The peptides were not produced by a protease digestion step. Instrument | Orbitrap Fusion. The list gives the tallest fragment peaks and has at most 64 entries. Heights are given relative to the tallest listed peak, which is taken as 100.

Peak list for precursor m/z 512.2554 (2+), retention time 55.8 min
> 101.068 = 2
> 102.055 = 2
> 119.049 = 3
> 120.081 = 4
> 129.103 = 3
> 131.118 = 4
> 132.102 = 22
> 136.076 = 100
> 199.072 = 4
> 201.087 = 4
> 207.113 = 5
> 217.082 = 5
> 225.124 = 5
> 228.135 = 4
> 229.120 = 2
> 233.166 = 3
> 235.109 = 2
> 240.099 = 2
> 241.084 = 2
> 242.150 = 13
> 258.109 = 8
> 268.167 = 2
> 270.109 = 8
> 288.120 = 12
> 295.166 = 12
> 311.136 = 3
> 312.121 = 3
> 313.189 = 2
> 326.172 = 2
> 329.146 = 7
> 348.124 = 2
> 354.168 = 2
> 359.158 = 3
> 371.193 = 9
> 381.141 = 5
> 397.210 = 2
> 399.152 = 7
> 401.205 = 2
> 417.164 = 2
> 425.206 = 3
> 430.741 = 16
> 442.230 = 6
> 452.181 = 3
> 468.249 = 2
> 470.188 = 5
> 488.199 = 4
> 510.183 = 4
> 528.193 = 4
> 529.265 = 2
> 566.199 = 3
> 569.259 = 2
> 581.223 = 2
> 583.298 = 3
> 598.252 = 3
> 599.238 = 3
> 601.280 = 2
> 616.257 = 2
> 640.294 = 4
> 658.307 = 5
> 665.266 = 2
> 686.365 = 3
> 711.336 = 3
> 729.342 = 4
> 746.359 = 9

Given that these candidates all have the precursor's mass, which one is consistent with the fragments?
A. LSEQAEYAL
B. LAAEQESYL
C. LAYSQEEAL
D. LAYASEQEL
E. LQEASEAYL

The answer is E. A count of matched b and y ions gives 3 for A, 3 for B, 1 for C, 1 for D and 8 for E.

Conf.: 0.99
Matched peaks: {"102.06": "Imm-E", "132.10": "y1", "136.08": "Imm-Y", "199.07": "int. SE-18", "201.09": "int. EA", "207.11": "int. AY-28", "217.08": "int. SE", "225.12": "b2-17", "235.11": "int. AY", "240.10": "int. QE-18", "242.15": "b2", "258.11": "int. QE", "270.11": "int. EAS-18", "288.12": "int. EAS", "295.17": "y2", "311.14": "int. QEA-18", "329.15": "int. QEA", "354.17": "b3-17", "359.16": "int. ASEA", "371.19": "b3", "417.16": "int. EASE", "425.21": "b4-17", "442.23": "b4", "529.27": "b5", "640.29": "b6-18", "658.31": "b6", "711.34": "b7-18", "729.34": "b7"}